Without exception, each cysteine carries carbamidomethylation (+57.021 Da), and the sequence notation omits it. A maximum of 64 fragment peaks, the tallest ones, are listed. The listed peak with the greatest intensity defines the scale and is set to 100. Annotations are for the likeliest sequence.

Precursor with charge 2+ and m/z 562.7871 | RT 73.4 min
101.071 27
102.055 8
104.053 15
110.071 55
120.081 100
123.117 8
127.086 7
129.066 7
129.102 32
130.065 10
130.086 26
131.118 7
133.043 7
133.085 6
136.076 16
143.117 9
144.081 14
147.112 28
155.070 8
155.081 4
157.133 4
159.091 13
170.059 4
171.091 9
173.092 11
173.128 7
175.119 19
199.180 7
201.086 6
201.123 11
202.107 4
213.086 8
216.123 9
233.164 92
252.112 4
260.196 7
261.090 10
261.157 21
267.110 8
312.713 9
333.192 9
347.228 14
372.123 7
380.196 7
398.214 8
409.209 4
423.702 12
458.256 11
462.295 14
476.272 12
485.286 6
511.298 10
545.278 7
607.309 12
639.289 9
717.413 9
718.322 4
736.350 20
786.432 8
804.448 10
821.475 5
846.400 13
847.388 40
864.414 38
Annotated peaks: 147.112 (y(1) +K); 260.196 (y(2) +L); 347.228 (y(3) +S); 476.272 (y(4) +E); 607.309 (y(5) +M); 736.350 (y(6) +E); 864.414 (y(7) +Q); 261.157 (b(2) +FI); 129.102 (y(1)-H2O); 130.086 (y(1)-NH3); 458.256 (y(4)-H2O); 846.400 (y(7)-H2O); 847.388 (y(7)-NH3); 423.702 (y(7)-H2O 2+); 233.164 (a(2)); 173.128 (int(SL-CO)); 201.123 (int(SL)); 261.090 (int(EM)); 101.071 (immonium Q); 102.055 (immonium E); 104.053 (immonium M); 120.081 (immonium F)
Leading candidate: FIQEMESLK
Chance of being right: 99%
Modifications: none
Elemental formula: C50H81N11O16S
Calculated mass: 1123.5583 Da
Error: +1.2 ppm
Share of listed intensity explained: 59%
Bonds covered: 7 of 8
Protein: Cilia- and flagella-associated protein 57 (CFAP57, Q96MR6)
Location: 737-745
Organism: Homo sapiens
Observed mass: 1123.560 Da
Residues the ladder does not order: F1-I2

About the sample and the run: Biological source: Homo sapiens. Sample details: material: ejaculated spermatozoa. Digestion enzyme: trypsin. The peptide ions were fragmented by HCD.